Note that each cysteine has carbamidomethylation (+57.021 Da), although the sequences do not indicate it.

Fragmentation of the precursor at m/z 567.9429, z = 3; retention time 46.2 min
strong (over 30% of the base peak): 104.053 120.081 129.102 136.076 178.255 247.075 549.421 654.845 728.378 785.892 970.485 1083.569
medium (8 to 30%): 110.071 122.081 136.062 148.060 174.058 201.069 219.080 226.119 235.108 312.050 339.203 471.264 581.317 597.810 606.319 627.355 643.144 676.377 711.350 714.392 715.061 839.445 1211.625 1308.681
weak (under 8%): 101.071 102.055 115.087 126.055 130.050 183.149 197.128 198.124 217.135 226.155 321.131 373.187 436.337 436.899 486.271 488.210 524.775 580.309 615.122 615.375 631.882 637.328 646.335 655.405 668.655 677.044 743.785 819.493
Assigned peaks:
m/z 148.06: y1 +E
m/z 580.31: y4 +RYL
m/z 711.35: y5 +M
m/z 839.45: y6 +K
m/z 970.49: y7 +M
m/z 1083.57: y8 +L
m/z 1211.63: y9 +Q
m/z 606.32: y9++
m/z 1308.68: y10 +P
m/z 654.85: y10++
m/z 436.90: y10+++
m/z 728.38: y11++ +F
m/z 785.89: y12++ +D
m/z 247.08: b2 +MD
m/z 130.05: y1-H2O
m/z 597.81: y9-NH3++
m/z 646.34: y10-NH3++
m/z 219.08: a2
m/z 198.12: int. PQ-CO
m/z 226.12: int. PQ
m/z 339.20: int. PQL
m/z 373.19: int. FPQ
m/z 486.27: int. FPQL
m/z 101.07: Q immonium
m/z 102.06: E immonium
m/z 104.05: M immonium
m/z 120.08: F immonium
m/z 136.08: Y immonium
Putative peptide: MDFPQLMKMRYLE 99%
Mods: none | Formula: C76H120N18O20S3 | Mass error: -1.2 ppm | Intensity explained: 55% | Stretches of unproven order: R10-L12

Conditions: Sample from Homo sapiens. The sample: material: cell lysate affinity pull-down; extract: anti-HA pull-down. Enzymatic digestion was performed using Glu-C. Instrument = Orbitrap Fusion Lumos; fragmentation = HCD.